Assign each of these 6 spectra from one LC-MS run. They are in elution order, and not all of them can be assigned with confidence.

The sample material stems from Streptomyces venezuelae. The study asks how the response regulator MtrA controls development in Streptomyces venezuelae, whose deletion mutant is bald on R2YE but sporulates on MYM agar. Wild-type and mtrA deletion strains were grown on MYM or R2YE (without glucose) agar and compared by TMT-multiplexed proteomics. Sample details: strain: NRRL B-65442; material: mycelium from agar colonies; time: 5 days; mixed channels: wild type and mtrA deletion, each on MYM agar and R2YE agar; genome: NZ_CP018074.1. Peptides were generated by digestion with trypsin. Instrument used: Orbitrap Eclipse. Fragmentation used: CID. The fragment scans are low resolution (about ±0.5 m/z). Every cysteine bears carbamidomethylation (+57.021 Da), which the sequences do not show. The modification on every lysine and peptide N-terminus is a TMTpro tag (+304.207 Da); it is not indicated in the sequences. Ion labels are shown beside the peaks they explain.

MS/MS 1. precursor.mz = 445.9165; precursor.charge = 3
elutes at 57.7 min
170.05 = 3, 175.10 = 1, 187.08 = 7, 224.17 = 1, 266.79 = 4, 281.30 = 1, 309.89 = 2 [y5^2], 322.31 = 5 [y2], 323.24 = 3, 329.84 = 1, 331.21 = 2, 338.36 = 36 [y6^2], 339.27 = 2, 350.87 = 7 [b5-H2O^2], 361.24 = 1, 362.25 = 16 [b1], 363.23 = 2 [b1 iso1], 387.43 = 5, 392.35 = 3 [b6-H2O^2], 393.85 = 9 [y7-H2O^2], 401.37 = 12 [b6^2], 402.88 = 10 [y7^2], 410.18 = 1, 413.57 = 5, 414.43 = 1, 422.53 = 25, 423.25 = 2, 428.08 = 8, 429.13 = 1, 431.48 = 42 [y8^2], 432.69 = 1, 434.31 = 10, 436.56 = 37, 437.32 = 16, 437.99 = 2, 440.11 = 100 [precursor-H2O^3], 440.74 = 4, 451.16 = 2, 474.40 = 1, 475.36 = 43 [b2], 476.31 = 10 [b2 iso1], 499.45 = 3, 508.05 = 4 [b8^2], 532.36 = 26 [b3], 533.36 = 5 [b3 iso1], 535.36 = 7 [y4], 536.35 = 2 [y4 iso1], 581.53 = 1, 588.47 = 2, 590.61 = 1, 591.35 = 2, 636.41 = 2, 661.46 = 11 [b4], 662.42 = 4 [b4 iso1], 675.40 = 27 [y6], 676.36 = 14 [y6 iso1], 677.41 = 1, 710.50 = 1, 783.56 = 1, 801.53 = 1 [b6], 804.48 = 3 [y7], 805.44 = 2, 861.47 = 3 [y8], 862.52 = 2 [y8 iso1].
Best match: GIGEGT(-18.01)VNFR (65%)

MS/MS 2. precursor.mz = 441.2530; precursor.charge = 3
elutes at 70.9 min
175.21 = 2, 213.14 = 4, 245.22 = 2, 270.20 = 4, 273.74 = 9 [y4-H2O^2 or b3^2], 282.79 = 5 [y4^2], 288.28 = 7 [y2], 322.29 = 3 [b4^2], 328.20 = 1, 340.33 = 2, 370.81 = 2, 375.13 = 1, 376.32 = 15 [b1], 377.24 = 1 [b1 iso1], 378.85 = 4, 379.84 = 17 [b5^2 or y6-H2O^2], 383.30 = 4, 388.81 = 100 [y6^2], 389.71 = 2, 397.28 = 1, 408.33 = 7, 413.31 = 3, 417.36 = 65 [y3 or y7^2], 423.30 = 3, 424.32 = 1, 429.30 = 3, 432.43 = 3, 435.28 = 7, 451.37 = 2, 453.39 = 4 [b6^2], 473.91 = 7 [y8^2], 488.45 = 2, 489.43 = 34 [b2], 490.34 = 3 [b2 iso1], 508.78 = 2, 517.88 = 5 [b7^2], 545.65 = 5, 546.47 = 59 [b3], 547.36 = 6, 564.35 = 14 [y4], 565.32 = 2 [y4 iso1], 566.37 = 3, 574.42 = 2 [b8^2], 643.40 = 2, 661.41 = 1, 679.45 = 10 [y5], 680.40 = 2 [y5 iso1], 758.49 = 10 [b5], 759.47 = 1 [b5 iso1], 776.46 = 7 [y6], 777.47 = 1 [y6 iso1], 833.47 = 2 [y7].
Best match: ALGPDFEIR (99%)
Share of listed intensity explained: 83% | Peptide ends: one end was not made by the enzyme

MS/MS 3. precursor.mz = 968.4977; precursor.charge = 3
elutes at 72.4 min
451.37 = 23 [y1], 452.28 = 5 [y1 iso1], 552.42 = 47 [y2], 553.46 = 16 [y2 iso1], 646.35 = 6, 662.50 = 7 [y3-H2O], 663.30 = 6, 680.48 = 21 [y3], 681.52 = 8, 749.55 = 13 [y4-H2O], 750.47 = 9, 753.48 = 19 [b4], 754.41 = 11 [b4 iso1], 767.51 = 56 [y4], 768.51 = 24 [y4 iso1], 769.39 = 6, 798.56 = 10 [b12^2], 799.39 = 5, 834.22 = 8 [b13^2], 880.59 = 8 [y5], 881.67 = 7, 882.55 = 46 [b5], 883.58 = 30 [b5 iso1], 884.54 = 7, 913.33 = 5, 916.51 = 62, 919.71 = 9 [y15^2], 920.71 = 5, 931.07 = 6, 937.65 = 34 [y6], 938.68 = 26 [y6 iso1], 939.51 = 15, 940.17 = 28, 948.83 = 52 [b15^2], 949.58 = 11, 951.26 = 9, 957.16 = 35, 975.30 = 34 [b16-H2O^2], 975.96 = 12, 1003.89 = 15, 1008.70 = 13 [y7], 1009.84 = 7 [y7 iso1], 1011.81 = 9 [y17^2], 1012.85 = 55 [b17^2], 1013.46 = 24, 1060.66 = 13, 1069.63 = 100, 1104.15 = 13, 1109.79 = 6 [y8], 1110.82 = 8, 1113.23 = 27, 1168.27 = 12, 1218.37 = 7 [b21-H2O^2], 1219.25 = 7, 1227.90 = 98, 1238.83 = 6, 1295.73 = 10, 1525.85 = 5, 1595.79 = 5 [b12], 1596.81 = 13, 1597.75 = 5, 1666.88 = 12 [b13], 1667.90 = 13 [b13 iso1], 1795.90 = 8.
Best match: DGYIEPSDIN(+0.98)DAAQTAGLSQTK (70%)

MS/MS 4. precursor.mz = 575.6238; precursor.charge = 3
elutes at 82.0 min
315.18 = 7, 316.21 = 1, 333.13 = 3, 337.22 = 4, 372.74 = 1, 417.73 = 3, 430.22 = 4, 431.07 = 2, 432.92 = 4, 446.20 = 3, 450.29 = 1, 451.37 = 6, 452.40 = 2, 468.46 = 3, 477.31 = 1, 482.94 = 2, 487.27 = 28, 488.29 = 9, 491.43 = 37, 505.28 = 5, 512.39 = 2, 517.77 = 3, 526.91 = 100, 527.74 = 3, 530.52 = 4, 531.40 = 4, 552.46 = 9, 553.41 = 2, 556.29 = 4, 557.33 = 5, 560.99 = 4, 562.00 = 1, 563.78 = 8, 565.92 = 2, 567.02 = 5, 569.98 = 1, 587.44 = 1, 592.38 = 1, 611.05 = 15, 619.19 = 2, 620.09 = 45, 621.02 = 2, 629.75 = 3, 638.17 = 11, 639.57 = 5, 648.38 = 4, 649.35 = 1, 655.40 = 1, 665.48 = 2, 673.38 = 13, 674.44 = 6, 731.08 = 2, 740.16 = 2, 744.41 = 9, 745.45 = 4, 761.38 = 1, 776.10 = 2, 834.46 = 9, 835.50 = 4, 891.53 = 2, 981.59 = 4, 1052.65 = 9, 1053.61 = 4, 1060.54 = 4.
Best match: unknown

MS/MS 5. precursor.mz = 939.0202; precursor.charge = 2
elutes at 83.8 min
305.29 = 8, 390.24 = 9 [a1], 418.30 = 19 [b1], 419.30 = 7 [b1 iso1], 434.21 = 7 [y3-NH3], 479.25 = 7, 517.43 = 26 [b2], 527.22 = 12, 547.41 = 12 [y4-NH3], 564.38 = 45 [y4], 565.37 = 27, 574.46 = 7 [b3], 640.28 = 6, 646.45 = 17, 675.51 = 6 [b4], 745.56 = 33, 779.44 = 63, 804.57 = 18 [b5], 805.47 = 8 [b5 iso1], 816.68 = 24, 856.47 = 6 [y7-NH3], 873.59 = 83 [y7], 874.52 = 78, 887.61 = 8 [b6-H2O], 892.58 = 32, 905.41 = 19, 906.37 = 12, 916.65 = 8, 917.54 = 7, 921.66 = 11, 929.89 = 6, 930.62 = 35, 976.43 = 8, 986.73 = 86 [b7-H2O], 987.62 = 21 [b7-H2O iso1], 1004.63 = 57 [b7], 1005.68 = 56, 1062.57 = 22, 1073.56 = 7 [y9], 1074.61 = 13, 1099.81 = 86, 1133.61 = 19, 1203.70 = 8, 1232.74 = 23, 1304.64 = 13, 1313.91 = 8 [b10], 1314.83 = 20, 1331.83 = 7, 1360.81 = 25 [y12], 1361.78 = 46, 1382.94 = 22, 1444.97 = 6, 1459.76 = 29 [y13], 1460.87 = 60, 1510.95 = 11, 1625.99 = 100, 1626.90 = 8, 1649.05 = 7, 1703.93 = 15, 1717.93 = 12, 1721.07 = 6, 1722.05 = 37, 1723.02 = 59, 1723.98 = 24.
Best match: LVGTETVPPDLFER (99%)
Share of listed intensity explained: 31% | Peptide ends: one end was not made by the enzyme

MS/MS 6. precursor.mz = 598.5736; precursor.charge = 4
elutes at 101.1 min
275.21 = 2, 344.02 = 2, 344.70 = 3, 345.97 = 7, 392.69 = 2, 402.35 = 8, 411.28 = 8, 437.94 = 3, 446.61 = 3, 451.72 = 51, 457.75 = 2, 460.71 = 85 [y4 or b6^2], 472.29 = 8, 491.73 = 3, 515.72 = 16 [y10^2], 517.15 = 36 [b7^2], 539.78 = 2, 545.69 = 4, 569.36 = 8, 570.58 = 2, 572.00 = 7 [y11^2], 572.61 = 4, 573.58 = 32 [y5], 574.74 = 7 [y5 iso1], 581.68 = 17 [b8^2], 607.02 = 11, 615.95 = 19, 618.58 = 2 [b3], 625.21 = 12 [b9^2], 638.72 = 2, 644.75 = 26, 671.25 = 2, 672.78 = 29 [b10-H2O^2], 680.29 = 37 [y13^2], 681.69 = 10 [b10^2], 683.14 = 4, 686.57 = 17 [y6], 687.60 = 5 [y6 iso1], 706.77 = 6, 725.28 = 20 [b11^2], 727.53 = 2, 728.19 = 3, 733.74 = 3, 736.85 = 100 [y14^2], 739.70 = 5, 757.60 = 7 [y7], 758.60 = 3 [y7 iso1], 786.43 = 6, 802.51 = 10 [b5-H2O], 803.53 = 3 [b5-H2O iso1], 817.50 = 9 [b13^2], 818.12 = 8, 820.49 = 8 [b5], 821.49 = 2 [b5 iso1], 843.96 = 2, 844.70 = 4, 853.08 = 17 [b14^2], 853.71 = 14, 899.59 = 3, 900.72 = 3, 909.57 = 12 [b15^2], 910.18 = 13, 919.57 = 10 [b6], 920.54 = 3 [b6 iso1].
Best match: SPEDSVLESLSNAALLDAVR via the M+1 peak (95%)
Share of listed intensity explained: 67% | Source protein: RNA polymerase subunit sigma-24 (DEJ46_22510, A0A5P2ATB4)